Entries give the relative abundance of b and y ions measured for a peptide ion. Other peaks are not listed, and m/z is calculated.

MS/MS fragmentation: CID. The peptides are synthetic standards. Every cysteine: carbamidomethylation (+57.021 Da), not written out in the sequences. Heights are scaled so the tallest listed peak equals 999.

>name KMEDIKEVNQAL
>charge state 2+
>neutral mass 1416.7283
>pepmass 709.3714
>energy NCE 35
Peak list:
(203.139 : 3) y2+
(260.143 : 67) b2+
(331.198 : 43) y3+
(373.199 : 14) b6++
(389.185 : 141) b3+
(401.227 : 1) y7++
(437.721 : 10) b7++
(445.241 : 121) y4+
(487.255 : 110) b8++
(504.212 : 602) b4+
(515.282 : 8) y9++
(544.276 : 129) b9++
(544.309 : 129) y5+
(579.804 : 62) y10++
(608.306 : 398) b10++
(617.296 : 996) b5+
(643.824 : 999) b11++
(645.324 : 52) y11++
(673.352 : 93) y6+
(745.391 : 356) b6+
(801.446 : 488) y7+
(874.434 : 210) b7+
(914.531 : 734) y8+
(973.502 : 733) b8+
(1029.557 : 219) y9+
(1087.545 : 263) b9+
(1158.600 : 388) y10+
(1215.604 : 44) b10+
(1286.641 : 7) b11+
(1289.641 : 476) y11+

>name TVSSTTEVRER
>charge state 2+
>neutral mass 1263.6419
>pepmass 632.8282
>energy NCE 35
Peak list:
(175.119 : 7) y1+
(201.123 : 111) b2+
(288.155 : 53) b3+
(304.162 : 138) y2+
(344.690 : 59) y5++
(375.187 : 29) b4+
(395.214 : 101) y6++
(445.738 : 121) y7++
(460.263 : 103) y3+
(476.235 : 13) b5+
(481.251 : 9) b9++
(489.254 : 245) y8++
(532.770 : 999) y9++
(559.331 : 824) y4+
(582.304 : 210) y10++
(688.374 : 159) y5+
(706.325 : 13) b7+
(789.421 : 134) y6+
(890.469 : 66) y7+
(961.495 : 241) b9+
(977.501 : 43) y8+
(1064.533 : 211) y9+
(1090.537 : 665) b10+

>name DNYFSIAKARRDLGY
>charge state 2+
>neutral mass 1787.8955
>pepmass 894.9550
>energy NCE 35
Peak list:
(352.187 : 2) y3+
(393.140 : 57) b3+
(467.214 : 8) y4+
(470.232 : 5) b8++
(525.296 : 17) y9++
(540.209 : 21) b4+
(623.315 : 76) y5+
(625.354 : 56) y11++
(627.241 : 32) b5+
(661.852 : 398) b11++
(698.888 : 37) y12++
(719.365 : 325) b12++
(740.325 : 20) b6+
(775.907 : 23) b13++
(779.416 : 24) y6+
(780.420 : 103) y13++
(804.418 : 240) b14++
(811.362 : 22) b7+
(837.442 : 999) y14++
(850.453 : 38) y7+
(939.457 : 6) b8+
(978.548 : 22) y8+
(1010.494 : 19) b9+
(1049.585 : 31) y9+
(1162.669 : 11) y10+
(1166.595 : 39) b10+
(1249.701 : 16) y11+
(1322.696 : 1) b11+
(1396.770 : 4) y12+
(1437.723 : 1) b12+
(1559.833 : 1) y13+

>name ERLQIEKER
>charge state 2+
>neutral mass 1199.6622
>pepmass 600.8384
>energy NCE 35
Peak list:
(175.119 : 66) y1+
(281.153 : 1) y4++
(286.151 : 47) b2+
(304.162 : 32) y2+
(385.214 : 3) b6++
(399.235 : 16) b3+
(401.725 : 9) y6++
(432.257 : 248) y3+
(449.261 : 15) b7++
(458.267 : 18) y7++
(513.783 : 32) b8++
(527.294 : 94) b4+
(536.317 : 999) y8++
(561.299 : 93) y4+
(640.378 : 34) b5+
(674.383 : 56) y5+
(769.420 : 229) b6+
(802.442 : 38) y6+
(897.515 : 111) b7+
(915.526 : 152) y7+
(1026.558 : 222) b8+
(1071.627 : 3) y8+

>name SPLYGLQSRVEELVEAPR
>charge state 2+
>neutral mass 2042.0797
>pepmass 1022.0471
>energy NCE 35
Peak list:
(298.176 : 30) b3+
(343.209 : 456) y3+
(461.239 : 35) b4+
(472.251 : 111) y4+
(518.261 : 40) b5+
(521.282 : 5) y9++
(551.306 : 17) b10++
(571.320 : 119) y5+
(599.333 : 31) y10++
(631.345 : 64) b6+
(642.849 : 34) y11++
(680.349 : 124) b12++
(684.404 : 738) y6+
(736.891 : 38) b13++
(759.404 : 78) b7+
(763.420 : 77) y13++
(786.425 : 22) b14++
(791.931 : 144) y14++
(813.446 : 563) y7+
(846.436 : 21) b8+
(850.946 : 34) b15++
(873.463 : 177) y15++
(930.005 : 148) y16++
(934.991 : 37) b17++
(942.489 : 217) y8+
(978.531 : 173) y17++
(1002.537 : 155) b9+
(1041.557 : 327) y9+
(1101.605 : 69) b10+
(1197.659 : 27) y10+
(1230.648 : 524) b11+
(1284.691 : 51) y11+
(1359.690 : 621) b12+
(1412.749 : 29) y12+
(1472.774 : 167) b13+
(1525.833 : 10) y13+
(1571.843 : 187) b14+
(1582.855 : 10) y14+
(1700.885 : 999) b15+
(1745.918 : 15) y15+
(1771.922 : 293) b16+
(1859.002 : 2) y16+
(1868.975 : 56) b17+

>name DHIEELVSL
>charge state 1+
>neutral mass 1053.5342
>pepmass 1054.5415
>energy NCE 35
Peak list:
(366.177 : 26) b3+
(495.220 : 44) b4+
(560.329 : 1) y5+
(624.262 : 141) b5+
(689.372 : 14) y6+
(737.346 : 517) b6+
(802.456 : 4) y7+
(836.415 : 999) b7+
(923.447 : 303) b8+
(939.515 : 15) y8+

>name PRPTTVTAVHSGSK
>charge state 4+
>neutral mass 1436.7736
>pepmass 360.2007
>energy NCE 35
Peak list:
(117.576 : 1) y2++
(127.584 : 2) b2++
(146.087 : 2) y3++
(147.113 : 18) y1+
(172.424 : 2) y5+++
(176.111 : 1) b3++
(189.603 : 3) y4++
(205.447 : 1) y6+++
(229.126 : 3) y7+++
(234.145 : 4) y2+
(254.161 : 131) b2+
(258.132 : 59) y5++
(277.158 : 102) b5++
(291.166 : 19) y3+
(295.831 : 106) y9+++
(307.666 : 96) y6++
(329.514 : 24) y10+++
(343.185 : 170) y7++
(351.214 : 569) b3+
(354.201 : 1) b10+++
(363.196 : 5) y11+++
(377.216 : 50) b7++
(378.198 : 114) y4+
(393.709 : 999) y8++
(395.547 : 177) y12+++
(402.219 : 6) b12+++
(412.735 : 34) b8++
(431.230 : 32) b13+++
(443.243 : 208) y9++
(447.581 : 55) y13+++
(452.262 : 48) b4+
(462.269 : 14) b9++
(493.767 : 32) y10++
(515.257 : 75) y5+
(530.799 : 3) b10++
(544.291 : 13) y11++
(553.309 : 219) b5+
(574.315 : 1) b11++
(592.817 : 4) y12++
(614.326 : 70) y6+
(646.341 : 1) b13++
(652.378 : 41) b6+
(685.363 : 29) y7+
(753.425 : 2) b7+
(786.410 : 12) y8+
(824.462 : 10) b8+
(885.479 : 1) y9+
(923.531 : 1) b9+
(986.527 : 1) y10+

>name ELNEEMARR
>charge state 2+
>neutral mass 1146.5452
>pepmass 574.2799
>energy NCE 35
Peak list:
(175.119 : 134) y1+
(243.134 : 31) b2+
(267.152 : 63) y4++
(331.674 : 226) y5++
(357.177 : 38) b3+
(396.195 : 67) y6++
(402.257 : 39) y3+
(453.217 : 167) y7++
(486.219 : 52) b4+
(487.224 : 17) b8++
(509.759 : 999) y8++
(533.298 : 219) y4+
(615.262 : 29) b5+
(662.340 : 116) y5+
(746.303 : 12) b6+
(791.383 : 25) y6+
(817.340 : 10) b7+
(905.426 : 55) y7+
(973.441 : 375) b8+
(1018.510 : 16) y8+